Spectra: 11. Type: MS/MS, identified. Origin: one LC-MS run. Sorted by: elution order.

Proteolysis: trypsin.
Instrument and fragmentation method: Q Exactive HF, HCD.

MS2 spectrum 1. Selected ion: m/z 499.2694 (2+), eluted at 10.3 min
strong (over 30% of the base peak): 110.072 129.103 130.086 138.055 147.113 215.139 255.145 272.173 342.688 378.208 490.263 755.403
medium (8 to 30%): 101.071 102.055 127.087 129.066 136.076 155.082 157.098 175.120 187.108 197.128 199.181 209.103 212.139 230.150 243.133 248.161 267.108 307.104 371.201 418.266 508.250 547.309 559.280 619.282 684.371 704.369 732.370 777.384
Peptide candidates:
1. EIAHEGITK (0.99)
Share of listed intensity explained: 67%
Assignments:
- a_2, 215.139
- y_1-H2O, 129.103
- y_1, 147.113
- y_1-NH3, 130.086
- y_7, 755.403
- prec-H2O++, 490.263
- imm(H), 110.072
- y_7++, 378.208
- y_6++, 342.688
- y_2, 248.161
- a_1, 102.055
- y_5, 547.309
- b_6-H2O, 619.282
- b_2, 243.133
- y_6, 684.371
- internal AH, 209.103
- y_4, 418.266
- y_2-H2O, 230.150
- b_7-H2O, 732.370
- internal HE, 267.108

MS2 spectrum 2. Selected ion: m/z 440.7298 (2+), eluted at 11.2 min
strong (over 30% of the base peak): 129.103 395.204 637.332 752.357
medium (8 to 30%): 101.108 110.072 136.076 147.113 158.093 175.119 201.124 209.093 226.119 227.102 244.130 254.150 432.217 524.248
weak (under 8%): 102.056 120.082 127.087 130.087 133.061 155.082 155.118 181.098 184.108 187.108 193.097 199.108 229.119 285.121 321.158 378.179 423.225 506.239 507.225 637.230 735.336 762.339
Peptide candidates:
1. KDLEGYR (0.99)
Share of listed intensity explained: 62%
Assignments:
- y_6, 752.357
- y_5, 637.332
- y_3, 395.204
- y_1, 175.119
- y_4, 524.248
- imm(Y), 136.076
- prec-NH3++, 432.217
- y_1-NH3, 158.093
- b_2-NH3, 227.102
- b_2, 244.130
- internal DL-CO, 201.124
- b_2-H2O, 226.119
- a_1, 101.108
- internal DL, 229.119
- y_6-NH3, 735.336
- y_3-NH3, 378.179
- imm(E), 102.056
- y_2-NH3, 321.158
- y_4-NH3, 507.225
- y_4-H2O, 506.239

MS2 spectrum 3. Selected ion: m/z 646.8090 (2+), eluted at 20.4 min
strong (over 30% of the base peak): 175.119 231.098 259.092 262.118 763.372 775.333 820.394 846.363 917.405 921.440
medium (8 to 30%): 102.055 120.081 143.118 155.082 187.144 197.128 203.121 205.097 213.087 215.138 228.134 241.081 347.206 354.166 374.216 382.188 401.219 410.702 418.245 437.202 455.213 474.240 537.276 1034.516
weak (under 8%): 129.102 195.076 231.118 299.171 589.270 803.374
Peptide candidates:
1. EELTGPEYAQR (0.99)
Share of listed intensity explained: 61%
Assignments:
- y_7, 820.394
- b_2, 259.092
- y_8, 921.440
- a_2, 231.098
- y_6, 763.372
- y_1, 175.119
- y_6++, 382.188
- y_9, 1034.516
- y_4, 537.276
- b_2-H2O, 241.081
- y_3, 374.216
- internal LT-CO, 187.144
- a_1, 102.055
- internal LT, 215.138
- b_3-H2O, 354.166
- internal LT-H2O, 197.128
- b_4-H2O, 455.213
- internal GP, 155.082
- y_7++, 410.702
- y_7-NH3, 803.374

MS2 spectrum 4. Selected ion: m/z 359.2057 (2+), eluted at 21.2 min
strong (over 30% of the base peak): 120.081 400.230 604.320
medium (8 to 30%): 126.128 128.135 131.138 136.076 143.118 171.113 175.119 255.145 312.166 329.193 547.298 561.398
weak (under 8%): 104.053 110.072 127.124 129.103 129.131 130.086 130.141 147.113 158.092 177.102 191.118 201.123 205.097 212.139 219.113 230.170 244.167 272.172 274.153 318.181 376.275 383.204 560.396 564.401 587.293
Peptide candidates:
1. IGFAGPR (0.99)
Share of listed intensity explained: 76%
Assignments:
- y_6, 604.320
- imm(F), 120.081
- y_4, 400.230
- y_5, 547.298
- y_3, 329.193
- b_2, 171.113
- y_2-NH3, 255.145
- y_1, 175.119
- a_2, 143.118
- y_3-NH3, 312.166
- y_4-NH3, 383.204
- internal FA-CO, 191.118
- internal GF-CO, 177.102
- y_2, 272.172
- internal GF, 205.097
- y_1-NH3, 158.092
- y_6-NH3, 587.293
- internal FA, 219.113
- y_5++, 274.153
- b_3, 318.181

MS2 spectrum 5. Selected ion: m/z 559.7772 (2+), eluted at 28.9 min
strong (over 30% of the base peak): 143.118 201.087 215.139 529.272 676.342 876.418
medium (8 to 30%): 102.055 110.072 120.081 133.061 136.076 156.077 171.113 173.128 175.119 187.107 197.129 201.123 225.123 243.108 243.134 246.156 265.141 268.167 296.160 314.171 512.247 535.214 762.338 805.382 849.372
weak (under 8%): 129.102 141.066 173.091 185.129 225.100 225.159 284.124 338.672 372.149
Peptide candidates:
1. ELAEFPGEAR (0.99)
Share of listed intensity explained: 68%
Assignments:
- y_5, 529.272
- a_2, 215.139
- y_8, 876.418
- y_6, 676.342
- internal AE, 201.087
- b_2, 243.134
- y_2, 246.156
- a_1, 102.055
- imm(F), 120.081
- y_7, 805.382
- y_5++, 265.141
- b_3-H2O, 296.160
- y_1, 175.119
- b_2-H2O, 225.123
- y_5-NH3, 512.247
- b_3, 314.171
- internal PGE, 284.124
- y_6++, 338.672
- internal AE-CO, 173.091
- internal LA, 185.129

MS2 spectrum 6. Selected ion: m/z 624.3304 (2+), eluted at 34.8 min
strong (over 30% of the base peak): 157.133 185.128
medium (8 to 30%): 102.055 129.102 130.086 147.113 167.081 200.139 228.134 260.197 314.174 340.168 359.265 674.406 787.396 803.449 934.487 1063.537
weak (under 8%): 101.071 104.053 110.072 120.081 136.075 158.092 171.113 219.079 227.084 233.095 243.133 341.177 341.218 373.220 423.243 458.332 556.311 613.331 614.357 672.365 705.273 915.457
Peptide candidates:
1. AIEMETDVVIK (0.99)
Share of listed intensity explained: 64%
Assignments:
- a_2, 157.133
- b_2, 185.128
- y_9, 1063.537
- y_1, 147.113
- y_8, 934.487
- y_7, 803.449
- y_6, 674.406
- y_1-NH3, 130.086
- y_2, 260.197
- y_1-H2O, 129.102
- b_3, 314.174
- imm(E), 102.055
- y_3, 359.265
- y_4, 458.332
- imm(M), 104.053
- internal IE, 243.133
Likely co-fragmented peptide: MSIQDAIDTPR, 2+, precursor 623.81. Ions: b_2 219.079, y_3 373.220, y_6 672.365, y_7 787.396, y_8 915.457

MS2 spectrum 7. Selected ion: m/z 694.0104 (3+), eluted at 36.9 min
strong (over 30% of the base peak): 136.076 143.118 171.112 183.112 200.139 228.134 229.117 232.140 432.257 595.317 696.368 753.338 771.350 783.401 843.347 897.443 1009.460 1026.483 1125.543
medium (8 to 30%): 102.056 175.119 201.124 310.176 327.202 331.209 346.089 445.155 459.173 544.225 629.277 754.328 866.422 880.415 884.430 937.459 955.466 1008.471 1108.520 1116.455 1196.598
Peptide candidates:
1. QVVVDDDIAVENSTYTVGR (0.99)
Share of listed intensity explained: 94%
Assignments:
- y_9, 1026.483
- y_8, 897.443
- b_7, 771.350
- y_2, 232.140
- y_7, 783.401
- y_9-NH3, 1009.460
- y_5, 595.317
- internal AV, 171.112
- a_2, 200.139
- y_6, 696.368
- internal AV-CO, 143.118
- y_4, 432.257
- imm(Y), 136.076
- y_10, 1125.543
- b_2, 228.134
- b_7-H2O, 753.338
- internal DI, 229.117
- internal TV-H2O, 183.112
- b_3-NH3, 310.176
- b_3, 327.202
- y_11, 1196.598
- y_1, 175.119
- internal TV, 201.124
- b_9-H2O, 937.459
- internal VDDD, 445.155
- y_8-NH3, 880.415
- imm(E), 102.056
- y_3, 331.209
- y_9-H2O, 1008.471
- internal DDD, 346.089
- b_9, 955.466
- y_10-NH3, 1108.520
- b_8, 884.430
- b_8-H2O, 866.422
- b_7-NH3, 754.328
- internal DDDI, 459.173

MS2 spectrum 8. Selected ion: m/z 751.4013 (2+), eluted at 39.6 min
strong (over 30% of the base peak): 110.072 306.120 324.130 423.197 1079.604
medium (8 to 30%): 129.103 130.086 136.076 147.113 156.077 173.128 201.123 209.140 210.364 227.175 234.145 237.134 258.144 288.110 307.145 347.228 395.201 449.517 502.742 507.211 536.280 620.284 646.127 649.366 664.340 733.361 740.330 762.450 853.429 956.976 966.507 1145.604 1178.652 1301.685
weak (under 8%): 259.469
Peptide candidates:
1. GEHVLIIYDDLSK (0.99)
Share of listed intensity explained: 76%
Assignments:
- b_3, 324.130
- imm(H), 110.072
- b_4, 423.197
- y_9, 1079.604
- b_3-H2O, 306.120
- y_8, 966.507
- y_7, 853.429
- internal LS, 201.123
- y_1-H2O, 129.103
- internal LS-CO, 173.128
- y_2, 234.145
- imm(Y), 136.076
- b_5, 536.280
- y_1, 147.113
- b_6, 649.366
- b_7, 762.450
- y_3, 347.228
- internal HV, 237.134
- a_4, 395.201
- y_1-NH3, 130.086
- internal IYDD, 507.211
- internal LI, 227.175
- internal HV-CO, 209.140

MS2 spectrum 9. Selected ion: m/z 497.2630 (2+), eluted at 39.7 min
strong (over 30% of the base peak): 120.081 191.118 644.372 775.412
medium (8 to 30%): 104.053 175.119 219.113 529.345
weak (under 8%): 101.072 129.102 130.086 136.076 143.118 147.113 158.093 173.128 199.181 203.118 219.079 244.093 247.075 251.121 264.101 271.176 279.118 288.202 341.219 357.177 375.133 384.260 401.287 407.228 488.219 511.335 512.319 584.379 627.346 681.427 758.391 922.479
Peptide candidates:
1. AFMDQIIR (0.99)
Share of listed intensity explained: 92%
Assignments:
- imm(F), 120.081
- a_2, 191.118
- y_6, 775.412
- y_5, 644.372
- y_4, 529.345
- b_2, 219.113
- imm(M), 104.053
- y_1, 175.119
- internal FM-CO, 251.121
- internal MDQ, 375.133
- y_3, 401.287
- y_2, 288.202
- internal DQ, 244.093
- y_2-NH3, 271.176
- y_4-NH3, 512.319
- imm(Q), 101.072
- internal MD, 247.075
- y_7, 922.479
- internal MDQI, 488.219
- y_4-H2O, 511.335
- y_5-NH3, 627.346
- y_3-NH3, 384.260
- internal DQI, 357.177
- internal MD-CO, 219.079
- internal FM, 279.118
- y_1-NH3, 158.093
- y_6-NH3, 758.391

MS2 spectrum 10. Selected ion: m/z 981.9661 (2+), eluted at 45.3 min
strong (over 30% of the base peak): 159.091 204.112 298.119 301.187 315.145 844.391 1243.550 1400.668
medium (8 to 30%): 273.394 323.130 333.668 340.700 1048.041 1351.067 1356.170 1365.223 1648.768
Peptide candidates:
1. WQFTPTMQVGEEVEPGK (0.90)
Share of listed intensity explained: 60%
Assignments:
- imm(W), 159.091
- b_2, 315.145
- y_3, 301.187
- b_2-NH3, 298.119
- y_8, 844.391
- y_13, 1400.668
- y_15, 1648.768

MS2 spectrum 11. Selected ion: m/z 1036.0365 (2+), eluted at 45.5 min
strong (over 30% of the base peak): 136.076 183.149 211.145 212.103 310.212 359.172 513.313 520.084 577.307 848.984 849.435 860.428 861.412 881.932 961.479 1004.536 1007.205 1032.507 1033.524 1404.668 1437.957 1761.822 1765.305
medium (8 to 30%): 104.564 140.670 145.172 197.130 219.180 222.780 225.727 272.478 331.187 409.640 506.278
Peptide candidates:
1. LPVPNFSAGGVATPADAALM[Oxidation]R (0.90)
Share of listed intensity explained: 35%
Assignments:
- b_2, 211.145
- internal PNF, 359.172
- a_2, 183.149
- y_5, 577.307
- y_5-CH4SO, 513.313
- y_10, 1032.507
- y_8, 860.428
- b_3, 310.212
- y_9, 961.479
- y_4, 506.278